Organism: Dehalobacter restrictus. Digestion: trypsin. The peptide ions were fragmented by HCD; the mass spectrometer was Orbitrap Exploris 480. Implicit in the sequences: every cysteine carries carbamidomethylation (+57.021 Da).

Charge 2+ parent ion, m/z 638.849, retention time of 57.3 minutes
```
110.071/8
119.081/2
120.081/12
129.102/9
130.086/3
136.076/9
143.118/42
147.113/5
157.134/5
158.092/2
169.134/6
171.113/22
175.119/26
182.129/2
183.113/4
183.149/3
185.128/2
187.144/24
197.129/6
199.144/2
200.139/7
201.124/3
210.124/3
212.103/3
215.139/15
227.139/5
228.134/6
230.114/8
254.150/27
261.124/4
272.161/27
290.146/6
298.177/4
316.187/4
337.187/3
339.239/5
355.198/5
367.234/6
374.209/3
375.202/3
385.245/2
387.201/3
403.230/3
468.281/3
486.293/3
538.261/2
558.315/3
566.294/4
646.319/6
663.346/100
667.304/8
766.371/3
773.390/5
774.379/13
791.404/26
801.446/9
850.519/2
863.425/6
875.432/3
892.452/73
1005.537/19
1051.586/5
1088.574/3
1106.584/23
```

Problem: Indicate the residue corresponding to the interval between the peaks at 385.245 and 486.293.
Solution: The gap comes to 101.048. The residue that fits is threonine (T), residue mass 101.048.

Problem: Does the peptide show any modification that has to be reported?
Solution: Nope.

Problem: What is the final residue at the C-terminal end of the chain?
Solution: It is arginine (R).

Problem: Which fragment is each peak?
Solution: y1 +R = 175.119; y2 +D = 290.146; y3 +I = 403.230; y4 +Y = 566.294; y5 +P = 663.346; y6 +Q = 791.404; y7 +T = 892.452; y8 +L = 1005.537; y9 +T = 1106.584; b2 +GI = 171.113; b3 +T = 272.161; b4 +L = 385.245; b5 +T = 486.293; y1-NH3 = 158.092; y5-NH3 = 646.319; y6-H2O = 773.390; y6-NH3 = 774.379; y6-H2O++ = 387.201; y7-NH3 = 875.432; y9-H2O = 1088.574; b3-H2O = 254.150; b4-H2O = 367.234; b5-H2O = 468.281; a2 = 143.118; internal-IT-CO = 187.144; internal-IT-H2O = 197.129; internal-TQ-H2O = 212.103; internal-IT = 215.139; internal-TQ = 230.114; internal-PY = 261.124; internal-TLT-H2O = 298.177; internal-TLT = 316.187; internal-PYI = 374.209; imm(Y) = 136.076

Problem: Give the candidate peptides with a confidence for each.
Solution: GITLTQPYIDR
Confidence: very high
Competing matches: none
Looks chimeric with: ALLRPIGESNPVEEYAR/3 at m/z 638.67, with b2 = 185.128; y4 = 538.261; y5 = 667.304; y6 = 766.371; b8 = 850.519; y7 = 863.425; b10 = 1051.586